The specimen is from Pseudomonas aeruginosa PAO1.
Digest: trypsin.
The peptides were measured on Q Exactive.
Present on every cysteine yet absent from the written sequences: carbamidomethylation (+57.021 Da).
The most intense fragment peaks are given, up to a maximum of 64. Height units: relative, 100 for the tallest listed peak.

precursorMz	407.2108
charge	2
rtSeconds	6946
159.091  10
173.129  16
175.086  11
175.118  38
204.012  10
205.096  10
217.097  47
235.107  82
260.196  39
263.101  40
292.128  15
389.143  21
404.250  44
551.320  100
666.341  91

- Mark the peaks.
  y2 +LK = 260.20, y4 +GS = 404.25, y5 +F = 551.32, y6 +D = 666.34, b2 +FD = 263.10, a2 = 235.11, internal FG = 205.10, internal FGS = 292.13

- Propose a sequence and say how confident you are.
  FDFGSLK [confident]

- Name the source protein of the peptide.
  Glucans biosynthesis protein G (opgG, Q9HUA5), residues 126 to 132.